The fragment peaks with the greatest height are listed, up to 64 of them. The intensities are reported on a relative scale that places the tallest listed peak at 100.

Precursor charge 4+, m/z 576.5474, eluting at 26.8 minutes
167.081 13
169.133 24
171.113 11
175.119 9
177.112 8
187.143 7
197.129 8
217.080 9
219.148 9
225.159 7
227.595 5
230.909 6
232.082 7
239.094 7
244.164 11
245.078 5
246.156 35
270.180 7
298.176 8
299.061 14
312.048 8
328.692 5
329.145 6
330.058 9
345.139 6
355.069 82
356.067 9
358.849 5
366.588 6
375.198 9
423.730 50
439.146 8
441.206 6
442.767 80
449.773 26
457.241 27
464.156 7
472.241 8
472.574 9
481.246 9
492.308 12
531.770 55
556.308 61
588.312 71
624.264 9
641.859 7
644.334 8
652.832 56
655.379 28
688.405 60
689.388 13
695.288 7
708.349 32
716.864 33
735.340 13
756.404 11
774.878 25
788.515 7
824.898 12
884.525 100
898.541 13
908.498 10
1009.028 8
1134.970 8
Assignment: KNDVVVTDQELTDAIMREAR
Confidence in the match: 0.99
Cleavages seen: 12 of 19
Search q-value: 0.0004
Protein match: Trigger factor (tig, B8GX17)
Location: 369-388
Neutral mass: 2302.160 Da
Assigned peaks: {"175.119": "y1+", "246.156": "y2+", "375.198": "y3+", "423.730": "y7++", "481.246": "y8++", "531.770": "y9++", "588.312": "y10++", "652.832": "y11++", "716.864": "y12++", "824.898": "y14++", "457.241": "b4+", "556.308": "b5+", "655.379": "b6+", "644.334": "y5-H2O+", "472.241": "y8-H2O++", "708.349": "y12-NH3++", "217.080": "TD internal", "329.145": "NDV internal", "345.139": "TDQ internal"}

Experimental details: The sample derives from Caulobacter vibrioides NA1000. Experimental condition: strain: NA1000; material: cells; genotype: wild type; time: exponential phase; medium: PYE; extract: SCX fraction, IMAC phosphopeptide enrichment. Enzyme: trypsin. The mass spectrometer used was Q Exactive, with HCD as the fragmentation method.